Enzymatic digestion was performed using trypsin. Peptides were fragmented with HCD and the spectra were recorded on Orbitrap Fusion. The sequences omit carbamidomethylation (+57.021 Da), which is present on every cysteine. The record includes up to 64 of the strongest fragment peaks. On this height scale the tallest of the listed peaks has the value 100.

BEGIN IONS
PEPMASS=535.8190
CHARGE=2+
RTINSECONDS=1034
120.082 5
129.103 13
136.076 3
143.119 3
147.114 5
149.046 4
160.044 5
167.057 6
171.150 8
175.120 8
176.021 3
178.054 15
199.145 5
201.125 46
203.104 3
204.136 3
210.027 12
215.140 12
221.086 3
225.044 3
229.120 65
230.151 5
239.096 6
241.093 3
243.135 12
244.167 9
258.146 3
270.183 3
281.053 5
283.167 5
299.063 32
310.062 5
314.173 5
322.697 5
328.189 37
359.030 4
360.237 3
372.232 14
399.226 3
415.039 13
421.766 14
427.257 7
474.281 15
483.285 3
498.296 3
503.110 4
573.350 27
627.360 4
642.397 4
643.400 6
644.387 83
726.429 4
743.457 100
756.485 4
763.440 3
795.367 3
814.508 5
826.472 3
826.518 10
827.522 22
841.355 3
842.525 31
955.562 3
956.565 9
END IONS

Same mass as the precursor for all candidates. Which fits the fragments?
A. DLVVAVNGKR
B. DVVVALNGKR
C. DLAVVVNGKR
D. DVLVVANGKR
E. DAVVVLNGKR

Option A: DLVVAVNGKR. Matches (b and y ions) = 14 for A, 4 for B, 9 for C, 9 for D and 3 for E.

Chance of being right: 0.99
Peak identities: 175.12: y1 | 360.24: y3 | 474.28: y4 | 573.35: y5 | 644.39: y6 | 322.70: y6(2+) | 743.46: y7 | 372.23: y7(2+) | 842.53: y8 | 421.77: y8(2+) | 229.12: b2 | 328.19: b3 | 427.26: b4 | 498.30: b5 | 627.36: y6-NH3 | 726.43: y7-NH3 | 201.13: a2 | 171.15: int(VV-CO) | 199.15: int(VV) | 270.18: int(VVA)